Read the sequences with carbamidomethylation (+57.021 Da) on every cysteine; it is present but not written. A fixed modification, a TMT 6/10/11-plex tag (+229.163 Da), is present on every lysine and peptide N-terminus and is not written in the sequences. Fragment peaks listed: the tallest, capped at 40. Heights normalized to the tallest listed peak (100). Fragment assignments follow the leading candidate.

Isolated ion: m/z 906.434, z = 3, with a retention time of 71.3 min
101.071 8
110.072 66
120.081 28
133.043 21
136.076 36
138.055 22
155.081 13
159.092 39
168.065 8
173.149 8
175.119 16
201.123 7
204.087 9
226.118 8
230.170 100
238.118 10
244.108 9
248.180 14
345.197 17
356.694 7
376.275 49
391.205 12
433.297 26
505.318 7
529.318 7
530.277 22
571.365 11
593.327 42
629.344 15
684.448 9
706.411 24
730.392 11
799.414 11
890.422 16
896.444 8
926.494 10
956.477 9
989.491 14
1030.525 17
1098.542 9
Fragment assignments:
| m/z | ion |
|---|---|
| 376.275 | y1 |
| 433.297 | y2 |
| 593.327 | y3 |
| 706.411 | y4 |
| 926.494 | y6 |
| 1098.542 | y8 |
| 530.277 | b3 |
| 629.344 | b4 |
| 730.392 | b5 |
| 890.422 | b6 |
| 989.491 | b7 |
| 345.197 | y4-NH3^2 |
| 201.123 | internal-VT |
| 244.108 | internal-GW |
| 101.071 | Q immonium |
| 133.043 | C(cam) immonium |
| 136.076 | Y immonium |
| 159.092 | W immonium |
| 230.170 | tag ion |
Assignment: QGDVTCVCGVGWAGDGYICGK (very strong)
PTMs: only the fixed ones
Molecular formula: C110[13C]8H183N29[15N]2O36S3
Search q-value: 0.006
Neutral mass: 2716.280 Da

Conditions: Species sampled: Homo sapiens. Cross-sectional case-control study comparing the corneal stroma proteome of eyes with low versus high myopia, using lenticules removed during small incision lenticule extraction surgery. Nine eyes per group were pooled into three mixtures per group, labelled with TMT and analysed together in one multiplex split into fractions; key proteins were validated by PRM. Sample conditions: run type: fraction series; material: corneal stroma tissue (surgical lenticule); clinical group: myopia; tmt channels: low myopia (3 pools) and high myopia (3 pools); fraction: fraction 8. The protease used was trypsin. Spectra from Q Exactive, fragmentation method HCD.